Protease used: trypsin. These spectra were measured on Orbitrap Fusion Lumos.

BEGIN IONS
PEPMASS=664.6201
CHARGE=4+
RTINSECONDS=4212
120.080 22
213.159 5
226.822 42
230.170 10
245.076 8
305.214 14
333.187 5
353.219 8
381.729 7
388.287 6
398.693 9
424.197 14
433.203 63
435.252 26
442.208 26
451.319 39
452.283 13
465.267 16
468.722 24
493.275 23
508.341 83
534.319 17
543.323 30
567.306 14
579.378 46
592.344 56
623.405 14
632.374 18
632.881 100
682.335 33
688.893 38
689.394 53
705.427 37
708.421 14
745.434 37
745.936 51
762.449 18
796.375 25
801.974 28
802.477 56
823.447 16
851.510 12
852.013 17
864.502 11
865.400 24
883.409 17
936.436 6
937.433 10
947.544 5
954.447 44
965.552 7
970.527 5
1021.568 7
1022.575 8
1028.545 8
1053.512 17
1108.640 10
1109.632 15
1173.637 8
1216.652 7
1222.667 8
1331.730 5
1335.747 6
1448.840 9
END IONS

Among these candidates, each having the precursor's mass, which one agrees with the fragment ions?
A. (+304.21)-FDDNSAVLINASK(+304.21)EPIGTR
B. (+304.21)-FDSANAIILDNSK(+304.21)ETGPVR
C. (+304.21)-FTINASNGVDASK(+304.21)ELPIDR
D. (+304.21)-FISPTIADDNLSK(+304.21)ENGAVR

Selected: A, (+304.21)-FDDNSAVLINASK(+304.21)EPIGTR. b and y ions with a match: 13 for A, 2 for B, 2 for C and 1 for D.

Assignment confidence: 0.99
Fragment ions: y10²⁺ iso1 at 689.39 | y11²⁺ iso1 at 745.94 | b6 at 954.45 | y10²⁺ at 688.89 | y11²⁺ at 745.43 | b3 at 682.34 | y5 at 543.32 | y12²⁺ at 801.97 | b4 at 796.38 | b5-H2O at 865.40 | Imm-F at 120.08 | y13²⁺ iso1 at 852.01 | b5 at 883.41 | b7 at 1053.51 | b2 at 567.31 | intact tag at 305.21 | b1 at 452.28 | y13²⁺ at 851.51 | b6-H2O at 936.44 | y3 at 333.19
Probable co-eluting peptide: (+304.21)-GMVIGTTGFDEAGK(+304.21) (3+), giving y1 at 451.32 | b2 at 493.28 | y2 at 508.34 | y3 at 579.38 | b3 at 592.34 | b4 at 705.43 | y4 at 708.42 | b5 at 762.45 | y5 at 823.45 | b8 at 1021.57